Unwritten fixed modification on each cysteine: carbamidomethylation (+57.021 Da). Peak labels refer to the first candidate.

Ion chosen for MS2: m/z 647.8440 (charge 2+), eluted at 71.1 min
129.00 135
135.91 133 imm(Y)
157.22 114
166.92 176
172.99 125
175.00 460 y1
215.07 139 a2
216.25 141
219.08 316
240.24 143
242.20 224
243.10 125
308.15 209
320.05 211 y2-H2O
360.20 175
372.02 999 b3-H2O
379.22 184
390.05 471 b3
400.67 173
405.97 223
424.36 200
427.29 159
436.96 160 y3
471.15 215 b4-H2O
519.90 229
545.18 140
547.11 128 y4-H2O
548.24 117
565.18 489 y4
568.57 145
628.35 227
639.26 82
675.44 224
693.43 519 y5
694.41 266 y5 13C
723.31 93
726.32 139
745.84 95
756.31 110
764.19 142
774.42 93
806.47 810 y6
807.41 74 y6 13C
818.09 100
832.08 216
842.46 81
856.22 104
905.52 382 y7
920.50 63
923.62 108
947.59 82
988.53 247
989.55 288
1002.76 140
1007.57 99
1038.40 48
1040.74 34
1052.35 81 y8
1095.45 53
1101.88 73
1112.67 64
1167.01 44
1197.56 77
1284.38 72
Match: ELM[Oxidation]VLQQVYR
Match confidence: 99%
Molecular formula: C57H95N15O17S | Calculated monoisotopic mass: 1293.6751 Da | Bond coverage: 7 of 9 | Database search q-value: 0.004 | Source protein: Aminopeptidase (anpepla, A0A8M1QVB8) | Location: 429-438 | Protein's organism: Danio rerio | Observed mass: 1293.673 Da | Order not shown by the fragments: E1-L2, V8-Y9

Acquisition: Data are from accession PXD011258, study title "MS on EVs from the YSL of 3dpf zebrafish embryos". Species: Danio rerio. Peptides were generated by digestion with trypsin. Fragment spectra were generated by HCD and measured on LTQ Orbitrap. The fragment scans are low resolution (about ±0.5 m/z).